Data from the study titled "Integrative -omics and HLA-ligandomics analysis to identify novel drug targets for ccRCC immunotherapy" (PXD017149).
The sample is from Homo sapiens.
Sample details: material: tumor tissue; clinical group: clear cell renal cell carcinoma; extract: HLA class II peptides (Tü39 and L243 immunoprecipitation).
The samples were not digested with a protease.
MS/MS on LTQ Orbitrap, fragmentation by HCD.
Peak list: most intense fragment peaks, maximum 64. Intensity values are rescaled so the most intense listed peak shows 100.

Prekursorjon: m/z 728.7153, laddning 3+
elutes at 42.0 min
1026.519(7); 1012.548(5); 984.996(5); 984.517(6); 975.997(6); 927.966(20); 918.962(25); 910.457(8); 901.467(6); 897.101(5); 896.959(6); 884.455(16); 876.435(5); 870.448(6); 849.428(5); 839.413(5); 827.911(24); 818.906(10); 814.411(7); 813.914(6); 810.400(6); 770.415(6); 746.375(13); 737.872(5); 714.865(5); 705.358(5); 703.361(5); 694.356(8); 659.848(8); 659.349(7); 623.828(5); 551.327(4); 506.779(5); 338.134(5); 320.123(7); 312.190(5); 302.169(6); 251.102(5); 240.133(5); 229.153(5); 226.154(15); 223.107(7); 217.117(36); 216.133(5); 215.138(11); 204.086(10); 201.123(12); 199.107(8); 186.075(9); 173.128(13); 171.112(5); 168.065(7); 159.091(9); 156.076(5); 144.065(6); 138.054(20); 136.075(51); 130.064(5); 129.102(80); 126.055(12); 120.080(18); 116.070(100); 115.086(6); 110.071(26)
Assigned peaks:
| m/z | ion |
|---|---|
| 116.07 | y1 |
| 217.12 | y2 |
| 226.15 | b2 |
| 770.42 | b7 |
| 884.46 | b8 |
| 1012.55 | b9 |
| 506.78 | b9 2+ |
| 623.83 | b11 2+ |
| 659.35 | b12 2+ |
| 746.38 | b14 2+ |
| 827.91 | b15 2+ |
| 927.97 | b17 2+ |
| 984.52 | b18 2+ |
| 199.11 | y2-H2O |
| 312.19 | y3-H2O |
| 849.43 | y8-H2O |
| 551.33 | b5-H2O |
| 694.36 | b13-NH3 2+ |
| 737.87 | b14-NH3 2+ |
| 818.91 | b15-H2O 2+ |
| 918.96 | b17-H2O 2+ |
| 976.00 | b18-NH3 2+ |
| 1026.52 | b19-NH3 2+ |
| 173.13 | internal LS-CO |
| 201.12 | internal LS |
| 215.14 | internal LT |
| 216.13 | internal SK |
| 223.11 | internal SY-CO |
| 251.10 | internal SY |
| 302.17 | internal SLT |
| 320.12 | internal SSY-H2O |
| 338.13 | internal SSY |
| 136.08 | imm(Y) |
| 659.85 | b12 2+ 13C |
Top candidate: KPSKQSNNKYAASSYLSLTP - 0.99
Modified residues: none
Molecular formula: C96H154N26O32
Monoisotopic mass: 2183.1222 Da
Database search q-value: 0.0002
Observed mass: 2183.124 Da